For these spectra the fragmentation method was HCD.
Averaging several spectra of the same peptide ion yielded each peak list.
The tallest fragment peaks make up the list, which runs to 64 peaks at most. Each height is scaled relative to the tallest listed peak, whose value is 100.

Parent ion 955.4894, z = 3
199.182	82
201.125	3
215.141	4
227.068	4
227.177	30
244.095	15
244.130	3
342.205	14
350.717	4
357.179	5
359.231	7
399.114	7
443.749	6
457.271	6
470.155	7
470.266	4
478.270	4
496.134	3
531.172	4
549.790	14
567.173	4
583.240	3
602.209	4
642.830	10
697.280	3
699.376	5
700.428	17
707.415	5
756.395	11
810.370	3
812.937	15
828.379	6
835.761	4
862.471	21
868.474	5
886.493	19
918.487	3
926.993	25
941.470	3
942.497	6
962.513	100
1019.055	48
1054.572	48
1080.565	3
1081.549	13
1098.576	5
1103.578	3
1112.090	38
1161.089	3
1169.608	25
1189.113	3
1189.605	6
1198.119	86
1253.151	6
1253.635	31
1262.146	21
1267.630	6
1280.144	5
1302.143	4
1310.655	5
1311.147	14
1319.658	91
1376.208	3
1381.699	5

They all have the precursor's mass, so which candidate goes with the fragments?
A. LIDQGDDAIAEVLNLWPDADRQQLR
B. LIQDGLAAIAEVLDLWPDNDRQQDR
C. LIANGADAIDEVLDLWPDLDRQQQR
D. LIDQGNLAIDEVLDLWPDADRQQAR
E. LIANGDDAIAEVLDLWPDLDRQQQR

The answer is A. Count the b and y ions that match: 27 for A, 6 for B, 3 for C, 8 for D and 3 for E.

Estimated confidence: 0.99
Identified fragments: 199.18 a2, 227.18 b2, 244.10 DQ internal, 342.21 b3, 350.72 y5++, 357.18 IDQ internal, 443.75 y7++, 470.27 b4, 549.79 y9++, 642.83 y10++, 699.38 y11++, 700.43 y5, 756.40 y12++, 810.37 b8-H2O, 812.94 y13++, 828.38 b8, 862.47 y14++, 868.47 y7-H2O, 886.49 y7, 918.49 y15-NH3++, 926.99 y15++, 941.47 b9, 962.51 y16++, 1019.06 y17++, 1054.57 y18++, 1080.57 y9-H2O, 1081.55 y9-NH3, 1098.58 y9, 1103.58 y19-NH3++, 1112.09 y19++, 1161.09 b21++, 1169.61 y20++, 1189.11 y21-H2O++, 1189.61 y21-NH3++, 1198.12 y21++, 1253.15 y22-H2O++, 1253.64 y22-NH3++, 1262.15 y22++, 1267.63 y10-NH3, 1280.14 b23-H2O++, 1310.66 y23-H2O++, 1311.15 y23-NH3++, 1319.66 y23++, 1376.21 y24++